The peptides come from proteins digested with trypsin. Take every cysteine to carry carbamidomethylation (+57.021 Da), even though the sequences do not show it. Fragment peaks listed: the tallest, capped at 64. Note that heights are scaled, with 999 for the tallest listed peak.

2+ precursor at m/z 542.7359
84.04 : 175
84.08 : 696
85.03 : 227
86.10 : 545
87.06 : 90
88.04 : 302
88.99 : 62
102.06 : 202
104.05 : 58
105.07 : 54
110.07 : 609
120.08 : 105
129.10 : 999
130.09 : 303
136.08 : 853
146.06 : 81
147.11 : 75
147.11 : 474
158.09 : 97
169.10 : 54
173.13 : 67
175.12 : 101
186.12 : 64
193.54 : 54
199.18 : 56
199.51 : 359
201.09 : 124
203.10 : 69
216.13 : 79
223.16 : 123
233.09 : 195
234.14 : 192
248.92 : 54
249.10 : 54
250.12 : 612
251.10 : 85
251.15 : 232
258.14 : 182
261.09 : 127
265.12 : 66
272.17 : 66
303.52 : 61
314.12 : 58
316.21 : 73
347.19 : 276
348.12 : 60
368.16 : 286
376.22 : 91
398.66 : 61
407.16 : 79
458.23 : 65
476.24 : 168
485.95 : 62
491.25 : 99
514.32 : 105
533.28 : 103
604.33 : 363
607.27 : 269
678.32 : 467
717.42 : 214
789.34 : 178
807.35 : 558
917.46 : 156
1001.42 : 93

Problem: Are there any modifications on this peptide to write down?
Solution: No reportable modification.

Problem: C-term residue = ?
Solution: It is lysine (K).

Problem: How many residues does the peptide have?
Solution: Residue count: 9.

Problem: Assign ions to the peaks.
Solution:
| m/z | ion |
|---|---|
| 147.11 | y1 |
| 347.19 | y3 |
| 476.24 | y4 |
| 607.27 | y5 |
| 678.32 | y6 |
| 807.35 | y7 |
| 407.16 | b3 |
| 129.10 | y1-H2O |
| 130.09 | y1-NH3 |
| 258.14 | y2-H2O |
| 458.23 | y4-H2O |
| 789.34 | y7-H2O |
| 261.09 | b2-NH3 |
| 87.06 | a1 |
| 250.12 | a2 |
| 84.04 | imm E-H2O |
| 84.08 | imm K-NH3 |
| 102.06 | imm E |
| 104.05 | imm M |
| 136.08 | imm Y |

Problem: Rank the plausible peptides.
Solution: NYEAMEAEK (prob. 0.99)
Likely also present: TEHILDAASK [z=2] - y2 234.14, b3 368.16, y4 376.22, y5 491.25, y6 604.33, y7 717.42